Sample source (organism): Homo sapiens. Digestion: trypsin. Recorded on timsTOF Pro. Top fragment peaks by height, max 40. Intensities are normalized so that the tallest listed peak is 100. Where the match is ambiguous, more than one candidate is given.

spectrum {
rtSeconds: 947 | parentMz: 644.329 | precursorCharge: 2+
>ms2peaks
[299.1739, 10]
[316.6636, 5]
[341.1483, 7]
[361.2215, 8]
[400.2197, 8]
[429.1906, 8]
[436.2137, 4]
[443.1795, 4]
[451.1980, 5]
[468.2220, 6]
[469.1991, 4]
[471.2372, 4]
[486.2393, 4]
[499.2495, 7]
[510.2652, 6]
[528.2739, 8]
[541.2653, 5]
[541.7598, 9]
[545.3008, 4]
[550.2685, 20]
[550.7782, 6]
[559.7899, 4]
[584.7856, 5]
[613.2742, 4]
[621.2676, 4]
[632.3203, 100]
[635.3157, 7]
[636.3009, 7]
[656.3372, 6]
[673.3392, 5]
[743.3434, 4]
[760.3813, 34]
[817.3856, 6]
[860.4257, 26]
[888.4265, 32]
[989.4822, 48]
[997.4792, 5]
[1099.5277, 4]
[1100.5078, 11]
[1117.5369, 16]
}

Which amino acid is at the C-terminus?
Arginine (R)

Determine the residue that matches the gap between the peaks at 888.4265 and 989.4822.
With a residue mass of 101.0477, threonine (T) matches the gap of 101.0557.

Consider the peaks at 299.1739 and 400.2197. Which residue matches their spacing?
The peaks are 101.0458 apart, matching threonine (T) with residue mass 101.0477.

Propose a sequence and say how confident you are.
AVQTQQPC[Propionamide]SVR
Match probability: 0.99

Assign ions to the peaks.
ion	m/z
b3+	299.1739
y5++	316.6636
y3+	361.2215
b4+	400.2197
y7-NH3++	436.2137
y8-H2O++	486.2393
b5-H2O+	510.2652
b5+	528.2739
y9-H2O++	550.2685
y5+	632.3203
precursor-H2O++	635.3157
b6+	656.3372
y6-NH3+	743.3434
y6+	760.3813
y7+	888.4265
y8+	989.4822
y9-H2O+	1099.5277
y9-NH3+	1100.5078
y9+	1117.5369

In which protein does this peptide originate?
Serine/threonine-protein kinase WNK2 (WNK2, Q9Y3S1), residues 2044 to 2054.